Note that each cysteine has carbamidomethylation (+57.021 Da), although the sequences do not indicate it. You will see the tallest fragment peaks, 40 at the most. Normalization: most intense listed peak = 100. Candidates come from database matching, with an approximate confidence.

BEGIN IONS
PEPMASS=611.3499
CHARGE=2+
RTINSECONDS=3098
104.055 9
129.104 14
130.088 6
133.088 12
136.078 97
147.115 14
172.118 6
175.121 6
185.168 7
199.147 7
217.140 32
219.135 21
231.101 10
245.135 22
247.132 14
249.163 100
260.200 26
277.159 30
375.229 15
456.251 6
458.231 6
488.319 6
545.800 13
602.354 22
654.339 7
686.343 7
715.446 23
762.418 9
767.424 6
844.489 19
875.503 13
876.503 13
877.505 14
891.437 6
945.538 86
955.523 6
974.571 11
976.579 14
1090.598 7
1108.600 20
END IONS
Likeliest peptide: IYTELNIDLK
Chance of being right: 0.99
Precursor error: +16.4 ppm | Bond coverage: 9 of 9 | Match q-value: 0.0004 | From protein: Chaperone protein ClpB (clpB, A0A2X0QM83) | Precursor neutral mass: 1220.685 Da | Residues whose order the peaks leave open: none
Assigned peaks: 147.115 is y1 +K | 260.200 is y2 +L | 375.229 is y3 +D | 488.319 is y4 +I | 602.354 is y5 +N | 715.446 is y6 +L | 844.489 is y7 +E | 945.538 is y8 +T | 1108.600 is y9 +Y | 277.159 is b2 +IY | 129.104 is y1-H2O | 130.088 is y1-NH3 | 1090.598 is y9-H2O | 545.800 is y9-H2O++ | 249.163 is a2 | 231.101 is int(TE) | 456.251 is int(LNID) | 458.231 is int(TELN) | 136.078 is immonium Y

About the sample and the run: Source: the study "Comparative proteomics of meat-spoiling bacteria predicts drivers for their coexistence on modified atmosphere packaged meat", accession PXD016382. Experimental condition: material: bacterial cells; medium: meat simulation medium; time: exponential growth phase. Protein digestion was performed with trypsin. The instrument was Q Exactive HF-X, and the fragmentation method was HCD.